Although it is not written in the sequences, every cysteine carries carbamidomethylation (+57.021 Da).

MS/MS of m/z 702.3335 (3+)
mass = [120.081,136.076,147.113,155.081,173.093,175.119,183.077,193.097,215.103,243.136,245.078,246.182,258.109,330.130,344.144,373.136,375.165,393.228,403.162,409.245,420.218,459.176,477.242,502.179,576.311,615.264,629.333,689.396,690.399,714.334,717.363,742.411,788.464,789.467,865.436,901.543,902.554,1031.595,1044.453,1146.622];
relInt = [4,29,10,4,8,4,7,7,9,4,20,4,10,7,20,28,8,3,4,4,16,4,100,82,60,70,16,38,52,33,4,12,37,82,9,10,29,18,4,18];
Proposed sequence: EAGYFLHEDATELGYYVK 90%
Molecular formula: C98H137N21O31
Neutral mass: 2103.979 Da
Ions assigned: 147.11 y1, 246.18 y2, 409.25 y3, 629.33 y5, 742.41 y6, 258.11 b3, 183.08 b2-H2O, 403.16 b4-H2O, 1044.45 b9-H2O, 173.09 a2, 120.08 F immonium, 136.08 Y immonium

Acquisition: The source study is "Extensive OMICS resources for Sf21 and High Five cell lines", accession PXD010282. The study's record names Spodoptera frugiperda and Trichoplusia ni. Recorded for this sample: strain: High Five; material: cells; extract: tryptic peptides, high pH reversed-phase prefractionated; method: MaxQuant Andromeda peak list, HCD FTMS. The proteins had been digested by trypsin. Where isotope peaks gave a fragment's charge, it was converted to its singly charged m/z.